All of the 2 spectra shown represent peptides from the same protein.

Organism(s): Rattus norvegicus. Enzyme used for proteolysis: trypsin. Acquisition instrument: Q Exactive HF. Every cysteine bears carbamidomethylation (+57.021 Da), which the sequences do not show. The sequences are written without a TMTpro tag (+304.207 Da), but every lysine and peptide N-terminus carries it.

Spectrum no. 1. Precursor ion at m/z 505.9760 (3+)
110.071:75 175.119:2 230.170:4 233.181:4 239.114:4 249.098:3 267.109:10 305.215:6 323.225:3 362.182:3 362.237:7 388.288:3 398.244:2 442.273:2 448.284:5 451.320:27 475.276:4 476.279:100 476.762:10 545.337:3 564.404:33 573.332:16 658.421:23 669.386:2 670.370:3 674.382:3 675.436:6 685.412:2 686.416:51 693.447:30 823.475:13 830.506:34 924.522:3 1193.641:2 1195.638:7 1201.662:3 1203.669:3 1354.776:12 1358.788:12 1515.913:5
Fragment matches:
110.071	immonium H
239.114	int HE-CO
249.098	int HE-H2O
267.109	int HE
305.215	whole tag
362.237	b1
448.284	a2
451.320	y1
476.279	b2
476.762	b6++
545.337	a3
564.404	y2
573.332	b3
658.421	a4
669.386	b4-NH3
675.436	y3-H2O
686.416	b4
693.447	y3
823.475	b5
830.506	y4
1515.913	parent
Sequence: GNPLHELK
Reliability: almost certain

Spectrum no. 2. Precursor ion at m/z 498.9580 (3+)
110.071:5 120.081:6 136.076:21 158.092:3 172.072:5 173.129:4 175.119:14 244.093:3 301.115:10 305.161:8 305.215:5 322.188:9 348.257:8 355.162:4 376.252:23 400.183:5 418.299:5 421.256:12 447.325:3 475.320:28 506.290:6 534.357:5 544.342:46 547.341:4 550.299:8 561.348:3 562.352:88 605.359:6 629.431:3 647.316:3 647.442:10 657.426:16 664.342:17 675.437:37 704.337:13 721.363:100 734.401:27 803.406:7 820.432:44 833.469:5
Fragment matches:
120.081	immonium F
158.092	y1-NH3
172.072	int GN
175.119	y1
244.093	int NE
301.115	int GNE
305.161	y2-NH3
305.215	whole tag
322.188	y2
348.257	a1
376.252	b1
400.183	int VGNE
421.256	y3
447.325	a2
475.320	b2
534.357	a3
544.342	b3-H2O
550.299	y4
562.352	b3
647.316	y5-NH3
647.442	a4
657.426	b4-H2O
664.342	y5
675.437	b4
704.337	y6-NH3
721.363	y6
803.406	y7-NH3
820.432	y7
Sequence: AVSIVGNEVFR
Reliability: almost certain

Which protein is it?
Vacuolar protein sorting 13 homolog C (Vps13c, A0A8I5ZMR7).